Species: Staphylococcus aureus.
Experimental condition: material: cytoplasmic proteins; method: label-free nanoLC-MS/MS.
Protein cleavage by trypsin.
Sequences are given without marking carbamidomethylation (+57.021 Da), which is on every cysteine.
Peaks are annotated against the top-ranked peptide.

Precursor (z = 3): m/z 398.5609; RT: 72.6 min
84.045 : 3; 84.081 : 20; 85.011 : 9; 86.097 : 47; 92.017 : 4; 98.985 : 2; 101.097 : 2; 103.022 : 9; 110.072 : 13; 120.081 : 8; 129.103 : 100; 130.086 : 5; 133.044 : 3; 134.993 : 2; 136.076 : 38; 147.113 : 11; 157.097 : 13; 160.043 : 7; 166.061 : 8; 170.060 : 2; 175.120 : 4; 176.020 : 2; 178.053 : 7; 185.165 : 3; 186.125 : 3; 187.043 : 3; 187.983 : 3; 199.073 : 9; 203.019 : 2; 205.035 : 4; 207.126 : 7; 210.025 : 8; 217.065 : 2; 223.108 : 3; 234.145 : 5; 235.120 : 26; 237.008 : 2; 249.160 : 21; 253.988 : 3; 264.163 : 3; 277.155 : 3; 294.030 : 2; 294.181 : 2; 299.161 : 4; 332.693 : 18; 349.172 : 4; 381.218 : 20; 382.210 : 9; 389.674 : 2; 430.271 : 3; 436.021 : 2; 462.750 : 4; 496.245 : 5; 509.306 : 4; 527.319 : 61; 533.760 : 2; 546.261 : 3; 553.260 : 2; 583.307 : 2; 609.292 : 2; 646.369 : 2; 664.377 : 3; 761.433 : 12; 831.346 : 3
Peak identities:
129.10	a2
527.32	y5
86.10	Imm-L/I
136.08	Imm-Y
235.12	internal PH
249.16	internal IY-CO
381.22	y7++
84.08	Imm-K-NH3
332.69	y6++
110.07	Imm-H
157.10	b2
761.43	y7
147.11	y1
207.13	y4-NH3++
234.15	y2
130.09	y1-NH3
509.31	y5-H2O
462.75	y8++
664.38	y6
264.16	y5++
430.27	y4
277.16	internal IY
646.37	y6-H2O
294.18	internal PPV
First choice: GVIYPHPPVSK
Match probability: 99%
Chemical formula: C57H88N14O14 | Theoretical neutral mass: 1192.6604 Da | Error: +0.4 ppm | Cleavages seen: 8 of 10 | Precursor neutral mass: 1192.661 Da